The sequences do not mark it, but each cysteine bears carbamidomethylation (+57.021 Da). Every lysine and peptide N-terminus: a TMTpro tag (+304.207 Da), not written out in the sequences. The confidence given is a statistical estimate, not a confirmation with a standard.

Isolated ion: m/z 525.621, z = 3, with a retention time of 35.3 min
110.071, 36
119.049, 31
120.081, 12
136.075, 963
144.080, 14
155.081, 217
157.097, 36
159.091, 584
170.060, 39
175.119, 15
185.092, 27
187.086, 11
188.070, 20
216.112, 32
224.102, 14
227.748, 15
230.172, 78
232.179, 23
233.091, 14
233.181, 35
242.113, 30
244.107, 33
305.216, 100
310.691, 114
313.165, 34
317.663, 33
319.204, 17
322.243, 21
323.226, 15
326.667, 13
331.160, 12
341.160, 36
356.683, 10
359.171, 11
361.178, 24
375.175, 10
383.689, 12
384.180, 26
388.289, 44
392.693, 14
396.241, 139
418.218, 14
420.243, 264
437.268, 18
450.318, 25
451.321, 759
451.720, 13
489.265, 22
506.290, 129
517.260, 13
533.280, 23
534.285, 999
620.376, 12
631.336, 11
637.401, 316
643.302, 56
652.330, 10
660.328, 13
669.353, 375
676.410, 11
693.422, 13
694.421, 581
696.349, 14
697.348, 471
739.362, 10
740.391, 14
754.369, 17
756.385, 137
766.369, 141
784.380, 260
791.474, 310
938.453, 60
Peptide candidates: {"DNYSPGWK": 0.99}
Modified residues: only the fixed ones
Formula: C60[13C]14H109N13[15N]4O20
Source protein: Bifunctional glutamate/proline--tRNA ligase (EPRS1, P07814)
Protein positions: 1347-1354
Species: Homo sapiens
Residues the ladder does not order: none
Assignments: 136.075 imm(Y) | 155.081 int PG | 157.097 int SP-28 | 159.091 imm(W) | 185.092 int SP | 216.112 int GW-28 | 224.102 int SPG-18 | 242.113 int SPG | 244.107 int GW | 305.216 whole tag | 310.691 y2-17^2 | 319.204 y2^2 | 341.160 int PGW | 396.241 y4^2 | 420.243 b1 | 451.321 y1 | 506.290 a2 | 517.260 b2-17 | 534.285 b2 | 620.376 y2-17 | 637.401 y2 | 669.353 a3 | 676.410 y3-18 | 694.421 y3 | 697.348 b3 | 756.385 a4 | 766.369 b4-18 | 784.380 b4 | 791.474 y4 | 938.453 b6

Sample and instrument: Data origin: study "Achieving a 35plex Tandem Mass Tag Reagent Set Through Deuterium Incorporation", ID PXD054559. Species sampled: Homo sapiens. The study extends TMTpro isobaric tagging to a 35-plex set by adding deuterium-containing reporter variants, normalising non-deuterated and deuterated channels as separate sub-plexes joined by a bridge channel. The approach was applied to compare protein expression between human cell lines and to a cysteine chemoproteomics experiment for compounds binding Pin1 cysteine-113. Proteins were digested with trypsin. Fragmented using HCD.